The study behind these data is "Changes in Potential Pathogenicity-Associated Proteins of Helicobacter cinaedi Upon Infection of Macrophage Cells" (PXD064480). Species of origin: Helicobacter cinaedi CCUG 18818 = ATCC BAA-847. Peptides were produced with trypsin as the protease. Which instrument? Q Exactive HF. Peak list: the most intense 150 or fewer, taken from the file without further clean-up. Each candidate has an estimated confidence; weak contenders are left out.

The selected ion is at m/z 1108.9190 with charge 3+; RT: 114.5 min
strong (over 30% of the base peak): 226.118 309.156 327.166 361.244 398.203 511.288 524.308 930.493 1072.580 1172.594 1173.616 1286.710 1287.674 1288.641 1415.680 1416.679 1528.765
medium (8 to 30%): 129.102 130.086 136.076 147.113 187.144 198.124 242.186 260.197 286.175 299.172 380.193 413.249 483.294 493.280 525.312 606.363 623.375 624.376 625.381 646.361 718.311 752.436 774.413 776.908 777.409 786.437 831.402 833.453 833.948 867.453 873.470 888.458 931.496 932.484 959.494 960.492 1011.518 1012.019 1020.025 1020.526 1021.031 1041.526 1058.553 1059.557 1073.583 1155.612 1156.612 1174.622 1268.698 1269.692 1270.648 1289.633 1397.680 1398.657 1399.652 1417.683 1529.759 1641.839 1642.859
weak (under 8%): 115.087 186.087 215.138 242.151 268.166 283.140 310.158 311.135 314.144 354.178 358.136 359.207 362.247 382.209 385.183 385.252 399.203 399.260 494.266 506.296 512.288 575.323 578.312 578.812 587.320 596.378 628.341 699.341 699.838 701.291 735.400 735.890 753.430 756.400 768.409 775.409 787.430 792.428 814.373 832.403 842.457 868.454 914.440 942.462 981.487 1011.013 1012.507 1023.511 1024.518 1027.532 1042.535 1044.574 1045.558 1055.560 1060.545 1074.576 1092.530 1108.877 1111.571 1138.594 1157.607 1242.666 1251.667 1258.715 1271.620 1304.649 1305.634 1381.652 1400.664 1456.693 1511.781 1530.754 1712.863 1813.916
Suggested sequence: LKGFEAQNAITIPQTALLQDNQGSYVYTLK
How sure: very strong
Other possibilities: n/a
Mods: none | Elemental formula: C150H238N38O47 | Monoisotopic mass: 3323.7402 Da | Precursor mass error: -1.5 ppm | Cleavages seen: 22 of 29 | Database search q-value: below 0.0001 | Protein: Efflux transporter, RND family, MFP subunit (ttgA, A0AAI8QGT8) | Measured neutral mass: 3323.735 Da | Order not shown by the fragments: L1-K2, G3-E5, P13-A16, Q19-D20
Ions assigned:
129.102 → y1-H2O
130.086 → y1-NH3
136.076 → imm Y
147.113 → y1
186.087 → internal-NA
187.144 → internal-IT-CO
198.124 → internal-PQ-CO
215.138 → internal-IT
226.118 → internal-PQ
242.151 → internal-LQ
242.186 → b2
260.197 → y2
268.166 → internal-AIT-H2O
286.175 → internal-AIT
299.172 → internal-NAI
309.156 → internal-PQT-H2O
310.158 → internal-PQT-H2O iso1
314.144 → internal-AQN
327.166 → internal-PQT
358.136 → internal-QDN
361.244 → y3
362.247 → y3 iso1
385.183 → internal-AQNA
398.203 → internal-PQTA
399.203 → internal-PQTA iso1
399.260 → internal-AITI
506.296 → y4-H2O
511.288 → internal-PQTAL
512.288 → internal-PQTAL iso1
524.308 → y4
525.312 → y4 iso1
575.323 → b5
578.312 → b11-H2O^2
578.812 → b11-H2O^2 iso1
587.320 → b11^2
623.375 → y5
628.341 → b6-H2O
646.361 → b6
699.341 → y12-H2O^2
699.838 → y12-H2O^2 iso1
774.413 → b7
786.437 → y6
833.453 → b16-H2O^2
833.948 → b16-H2O^2 iso1
842.457 → b16^2
873.470 → y7
888.458 → b8
930.493 → y8
931.496 → a9
942.462 → b9-NH3
959.494 → b9
960.492 → b9 iso1
1011.013 → y18-H2O^2
1011.518 → y18-NH3^2
1012.019 → y18-NH3^2 iso1
1020.025 → y18^2
1020.526 → y18^2 iso1
1021.031 → y18^2 iso2
1041.526 → y9-NH3
1042.535 → y9-NH3 iso1
1055.560 → b10-NH3
1058.553 → y9
1059.557 → y9 iso1
1072.580 → b10
1073.583 → b10 iso1
1155.612 → b11-H2O
1156.612 → b11-H2O iso1
1157.607 → b11-H2O iso2
1172.594 → y10
1173.616 → b11
1174.622 → b11 iso1
1258.715 → a12
1268.698 → b12-H2O
1269.692 → b12-H2O iso1
1286.710 → b12
1397.680 → y12-H2O
1398.657 → y12-NH3
1399.652 → y12-NH3 iso1
1400.664 → y12-NH3 iso2
1415.680 → y12
1416.679 → y12 iso1
1417.683 → y12 iso2
1528.765 → y13
1529.759 → y13 iso1
1530.754 → y13 iso2
1641.839 → y14